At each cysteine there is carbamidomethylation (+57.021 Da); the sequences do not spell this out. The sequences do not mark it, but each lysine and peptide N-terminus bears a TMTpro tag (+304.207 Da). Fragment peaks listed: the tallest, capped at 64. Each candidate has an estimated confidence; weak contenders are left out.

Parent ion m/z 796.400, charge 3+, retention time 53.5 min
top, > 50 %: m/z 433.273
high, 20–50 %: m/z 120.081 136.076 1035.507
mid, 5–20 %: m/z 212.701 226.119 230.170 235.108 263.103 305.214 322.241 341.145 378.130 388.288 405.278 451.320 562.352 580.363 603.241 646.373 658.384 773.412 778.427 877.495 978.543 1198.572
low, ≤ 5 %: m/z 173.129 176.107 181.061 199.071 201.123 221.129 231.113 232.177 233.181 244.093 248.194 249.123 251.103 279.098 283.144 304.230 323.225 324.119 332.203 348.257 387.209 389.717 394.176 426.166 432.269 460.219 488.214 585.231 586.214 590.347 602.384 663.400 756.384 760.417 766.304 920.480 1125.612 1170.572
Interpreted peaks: imm F = 120.081 | imm Y = 136.076 | TV-28 internal = 173.129 | TV internal = 201.123 | FT-28 internal = 221.129 | PQ internal = 226.119 | FT-18 internal = 231.113 | DF-28 internal = 235.108 | QD internal = 244.093 | FT internal = 249.123 | DY-28 internal = 251.103 | DF internal = 263.103 | DY internal = 279.098 | tag ion = 305.214 | PQD internal = 341.145 | DFD internal = 378.130 | a1 = 405.278 | FDY internal = 426.166 | b1 = 433.273 | y1 = 451.320 | PQDF internal = 488.214 | y2-18 = 562.352 | y2 = 580.363 | PQDFD internal = 603.241 | b3 = 658.384 | y3-64 = 663.400 | b4-17 = 756.384 | PQDFDY internal = 766.304 | b4 = 773.412 | y4-64 = 778.427 | y5-64 = 877.495 | b5 = 920.480 | y6-64 = 978.543 | b6 = 1035.507 | y7-64 = 1125.612 | a7 = 1170.572 | b7 = 1198.572
First choice: QPQDFDYFTVDM[Oxidation]EK
Estimated confidence: 0.90
Modifications: oxidation on M12
Theoretical neutral mass: 2386.1648 Da
Intensity explained: 81%
Bonds covered: 8 of 13
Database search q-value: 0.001
From protein: Membrane-associated guanylate kinase, WW and PDZ domain-containing protein 2 (Magi2, O88382)
Location: 1133-1146
Observed mass: 2386.178 Da
Residues the ladder does not order: P2-Q3, F8-M12

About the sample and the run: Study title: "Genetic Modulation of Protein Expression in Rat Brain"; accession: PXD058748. The sample was obtained from Rattus norvegicus. The sample: material: whole brain. The proteins underwent trypsin digestion. Note that the data were acquired on Orbitrap Fusion with HCD fragmentation.